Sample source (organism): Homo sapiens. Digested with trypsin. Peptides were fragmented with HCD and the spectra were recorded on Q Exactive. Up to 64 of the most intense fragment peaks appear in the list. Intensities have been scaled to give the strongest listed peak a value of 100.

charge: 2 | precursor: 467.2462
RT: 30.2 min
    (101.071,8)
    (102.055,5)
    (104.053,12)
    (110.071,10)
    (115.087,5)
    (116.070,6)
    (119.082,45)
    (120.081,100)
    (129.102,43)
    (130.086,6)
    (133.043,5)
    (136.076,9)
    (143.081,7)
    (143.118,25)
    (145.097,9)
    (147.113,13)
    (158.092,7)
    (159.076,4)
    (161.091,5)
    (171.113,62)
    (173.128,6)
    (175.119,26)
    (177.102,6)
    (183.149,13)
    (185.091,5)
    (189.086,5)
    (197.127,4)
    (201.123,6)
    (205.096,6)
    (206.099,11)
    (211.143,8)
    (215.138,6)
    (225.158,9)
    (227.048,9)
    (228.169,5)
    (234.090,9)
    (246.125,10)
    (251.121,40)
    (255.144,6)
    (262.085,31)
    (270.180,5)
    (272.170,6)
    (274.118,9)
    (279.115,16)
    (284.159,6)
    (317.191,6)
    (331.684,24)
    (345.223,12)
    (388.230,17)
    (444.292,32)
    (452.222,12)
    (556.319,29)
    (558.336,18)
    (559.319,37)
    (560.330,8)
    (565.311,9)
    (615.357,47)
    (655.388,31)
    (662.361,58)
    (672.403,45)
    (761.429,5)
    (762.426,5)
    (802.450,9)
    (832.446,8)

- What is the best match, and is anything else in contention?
  1. TC(+57.02)LDVGLR [0.99]

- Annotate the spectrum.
  * 175.119 = y1
* 345.223 = y3
* 444.292 = y4
* 559.319 = y5
* 672.403 = y6
* 262.085 = b2
* 158.092 = y1-NH3
* 234.090 = a2
* 270.180 = int(VGL)
* 133.043 = imm(C(cam))

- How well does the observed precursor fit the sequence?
  Against the calculated m/z of 467.2448, the error is +3.1 ppm.

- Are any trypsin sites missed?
  None present.